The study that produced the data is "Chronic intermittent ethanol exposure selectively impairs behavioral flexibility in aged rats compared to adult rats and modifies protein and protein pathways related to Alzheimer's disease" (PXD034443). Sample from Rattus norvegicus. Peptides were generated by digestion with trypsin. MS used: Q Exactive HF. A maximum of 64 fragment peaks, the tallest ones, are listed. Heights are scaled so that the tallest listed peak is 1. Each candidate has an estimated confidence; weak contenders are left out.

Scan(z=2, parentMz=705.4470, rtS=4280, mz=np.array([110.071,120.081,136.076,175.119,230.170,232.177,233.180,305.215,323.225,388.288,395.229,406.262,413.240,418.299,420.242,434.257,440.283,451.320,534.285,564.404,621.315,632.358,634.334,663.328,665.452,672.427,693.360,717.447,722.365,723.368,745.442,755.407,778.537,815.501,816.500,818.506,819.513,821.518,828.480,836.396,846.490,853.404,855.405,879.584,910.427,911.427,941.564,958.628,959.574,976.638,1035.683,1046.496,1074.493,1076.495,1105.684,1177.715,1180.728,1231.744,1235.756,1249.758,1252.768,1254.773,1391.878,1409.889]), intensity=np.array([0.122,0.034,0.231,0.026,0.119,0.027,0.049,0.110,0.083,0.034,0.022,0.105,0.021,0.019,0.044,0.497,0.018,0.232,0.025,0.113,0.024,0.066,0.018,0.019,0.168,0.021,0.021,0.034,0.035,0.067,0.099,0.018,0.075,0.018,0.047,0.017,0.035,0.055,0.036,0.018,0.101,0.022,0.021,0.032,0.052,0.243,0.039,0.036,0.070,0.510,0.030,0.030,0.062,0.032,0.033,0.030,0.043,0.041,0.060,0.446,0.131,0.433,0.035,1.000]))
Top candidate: [TMTpro]-EPTLTLK[TMTpro], probability 0.70; else [TMTpro]-EPTLTIK[TMTpro], probability 0.30
Precursor neutral mass: 1408.879 Da
Peak identities (top candidate): 305.215 is whole tag, 406.262 is a1, 413.240 is int. PTLT, 434.257 is b1, 451.320 is y1, 564.404 is y2, 632.358 is b3, 665.452 is y3, 717.447 is a4, 745.442 is b4, 778.537 is y4, 828.480 is b5-H2O, 846.490 is b5, 879.584 is y5, 941.564 is b6-H2O, 958.628 is y6-H2O, 959.574 is b6, 976.638 is y6, 1409.889 is prec